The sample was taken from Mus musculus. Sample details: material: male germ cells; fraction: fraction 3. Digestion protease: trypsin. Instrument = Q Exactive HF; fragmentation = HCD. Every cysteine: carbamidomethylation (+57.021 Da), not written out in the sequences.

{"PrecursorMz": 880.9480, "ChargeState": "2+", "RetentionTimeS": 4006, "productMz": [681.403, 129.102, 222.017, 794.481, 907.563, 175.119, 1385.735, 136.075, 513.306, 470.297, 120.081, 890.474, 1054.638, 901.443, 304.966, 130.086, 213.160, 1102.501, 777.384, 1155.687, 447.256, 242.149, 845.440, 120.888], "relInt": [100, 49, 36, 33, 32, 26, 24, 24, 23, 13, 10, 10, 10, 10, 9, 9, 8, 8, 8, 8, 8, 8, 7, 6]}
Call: SCKDDTFLLPAPLQR (firm)
Mods: only the fixed ones | Elemental formula: C77H125N21O24S | Matched intensity: 57% | From protein: TATA-box binding protein associated factor 4 (Taf4, E9QAP7) | Protein positions: 823-837 | Neutral mass: 1759.881 Da
Labelled peaks: 681.403 is y6, 794.481 is y7, 907.563 is y8, 175.119 is y1, 1385.735 is y12, 513.306 is y4, 120.081 is Imm-F, 1054.638 is y9, 1155.687 is y10, 242.149 is int. LQ